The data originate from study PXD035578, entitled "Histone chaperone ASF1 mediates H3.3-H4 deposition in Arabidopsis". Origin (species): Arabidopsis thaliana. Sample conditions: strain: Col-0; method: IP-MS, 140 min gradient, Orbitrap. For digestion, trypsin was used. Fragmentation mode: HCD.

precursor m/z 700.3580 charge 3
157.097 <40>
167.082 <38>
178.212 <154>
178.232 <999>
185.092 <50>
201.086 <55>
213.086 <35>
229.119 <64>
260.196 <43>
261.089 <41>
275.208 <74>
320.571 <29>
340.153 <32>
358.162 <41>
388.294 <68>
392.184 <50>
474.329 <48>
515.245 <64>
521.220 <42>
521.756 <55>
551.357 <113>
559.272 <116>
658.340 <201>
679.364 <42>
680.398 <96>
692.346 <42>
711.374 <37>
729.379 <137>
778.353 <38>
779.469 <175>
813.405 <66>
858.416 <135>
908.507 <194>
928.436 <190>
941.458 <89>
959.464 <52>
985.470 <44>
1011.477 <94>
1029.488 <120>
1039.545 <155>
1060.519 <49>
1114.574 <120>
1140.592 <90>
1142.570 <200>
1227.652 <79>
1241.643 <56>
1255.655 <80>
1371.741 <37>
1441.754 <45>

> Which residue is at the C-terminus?
Lysine, written K.

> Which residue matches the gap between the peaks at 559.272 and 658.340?
Peak-to-peak difference 99.068; matches valine (V), residue mass 99.068.

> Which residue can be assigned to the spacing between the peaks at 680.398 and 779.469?
Difference 99.071, in line with valine (V) (residue mass 99.068).

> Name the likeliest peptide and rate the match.
KTEAEVAETTMEVEYLKK
Conf.: near certain

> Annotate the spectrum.
y2 275.21, EVE-H2O internal 340.15, EVE internal 358.16, y3 388.29, VEY internal 392.18, b10-H2O^2 521.76, y4 551.36, b5 559.27, b6 658.34, y5 680.40, b7-H2O 711.37, b7 729.38, y6 779.47, b8 858.42, y7 908.51, b9-H2O 941.46, b9 959.46, y8 1039.55, b10 1060.52, y9 1140.59, y10 1241.64

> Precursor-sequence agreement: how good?
A theoretical m/z of 700.3574 puts the error at +0.8 ppm.

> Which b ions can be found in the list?
b5, b6, b7, b8, b9 and b10.